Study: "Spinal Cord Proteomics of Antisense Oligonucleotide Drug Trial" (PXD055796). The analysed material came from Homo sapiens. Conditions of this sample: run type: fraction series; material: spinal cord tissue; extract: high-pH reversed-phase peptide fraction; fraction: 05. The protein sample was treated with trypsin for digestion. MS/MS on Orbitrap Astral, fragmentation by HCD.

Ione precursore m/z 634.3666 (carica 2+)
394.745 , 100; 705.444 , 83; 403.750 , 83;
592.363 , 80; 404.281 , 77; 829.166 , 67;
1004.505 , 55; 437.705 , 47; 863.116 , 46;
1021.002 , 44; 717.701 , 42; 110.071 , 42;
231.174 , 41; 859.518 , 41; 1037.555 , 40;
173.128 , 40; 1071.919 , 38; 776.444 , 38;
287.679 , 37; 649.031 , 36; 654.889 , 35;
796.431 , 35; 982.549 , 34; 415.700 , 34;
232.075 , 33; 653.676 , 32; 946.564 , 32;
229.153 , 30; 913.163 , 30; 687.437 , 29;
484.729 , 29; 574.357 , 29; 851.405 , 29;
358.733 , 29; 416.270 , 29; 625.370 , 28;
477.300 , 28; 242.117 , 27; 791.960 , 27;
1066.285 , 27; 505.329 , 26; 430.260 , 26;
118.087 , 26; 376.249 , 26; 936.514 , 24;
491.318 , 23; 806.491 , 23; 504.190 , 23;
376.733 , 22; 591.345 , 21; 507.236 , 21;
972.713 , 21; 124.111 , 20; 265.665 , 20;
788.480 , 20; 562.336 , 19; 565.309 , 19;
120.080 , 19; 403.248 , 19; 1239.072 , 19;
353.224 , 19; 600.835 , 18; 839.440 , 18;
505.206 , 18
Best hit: (tmtpro)-VTSLTAC(cam)LV [99%]
Modifications: a TMTpro tag on the N-terminus and carbamidomethylation on C7
Monoisotopic mass: 1266.7178 Da
Precursor error: +0.7 ppm
Share of listed intensity explained: 22%
Bond coverage: 7 of 8
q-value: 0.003
Protein's organism: Homo sapiens
Measured neutral mass: 1266.719 Da
Cleavage: one end was not made by the enzyme
Stretches of unproven order: A6-C7
Identified fragments: y1 = 118.087 | b1 = 404.281 | b2 = 505.329 | b3 = 592.363 | b4 = 705.444 | b5 = 806.491 | b7 = 1037.555 | b3-H2O = 574.357 | b4-H2O = 687.437 | b5-H2O = 788.480 | b6-H2O = 859.518